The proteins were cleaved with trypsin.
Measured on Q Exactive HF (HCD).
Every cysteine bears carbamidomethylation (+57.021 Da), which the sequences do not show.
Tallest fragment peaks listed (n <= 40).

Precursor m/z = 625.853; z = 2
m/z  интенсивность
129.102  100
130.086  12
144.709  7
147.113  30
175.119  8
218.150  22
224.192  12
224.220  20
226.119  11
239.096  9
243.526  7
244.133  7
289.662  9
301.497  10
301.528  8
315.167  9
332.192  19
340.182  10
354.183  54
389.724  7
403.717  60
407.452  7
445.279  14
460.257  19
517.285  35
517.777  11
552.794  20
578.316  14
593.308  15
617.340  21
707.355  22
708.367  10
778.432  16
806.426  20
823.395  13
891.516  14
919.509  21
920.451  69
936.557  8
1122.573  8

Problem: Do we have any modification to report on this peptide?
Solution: No modification to report.

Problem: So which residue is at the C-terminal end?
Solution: K, lysine.

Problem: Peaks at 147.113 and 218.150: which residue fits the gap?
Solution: Between the peaks lies a gap of 71.037, matching alanine (A), for which the residue mass is 71.037.

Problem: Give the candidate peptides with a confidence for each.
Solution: RGVQHEVLNAK (99%)

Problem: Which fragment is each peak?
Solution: 129.102 -> y1-H2O | 130.086 -> y1-NH3 | 147.113 -> y1 | 218.150 -> y2 | 289.662 -> b5^2 | 315.167 -> y3-NH3 | 332.192 -> y3 | 354.183 -> b6^2 | 403.717 -> b7^2 | 445.279 -> y4 | 460.257 -> b8^2 | 517.285 -> b9^2 | 552.794 -> b10^2 | 578.316 -> b5 | 617.340 -> precursor-NH3^2 | 707.355 -> b6 | 778.432 -> a7 | 806.426 -> b7 | 891.516 -> a8 | 919.509 -> b8

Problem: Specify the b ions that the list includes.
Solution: b5, b6, b7, b8, b9 and b10.

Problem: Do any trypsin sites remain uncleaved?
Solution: Missed sites: 1, after R1.

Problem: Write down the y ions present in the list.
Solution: y1, y2, y3 and y4.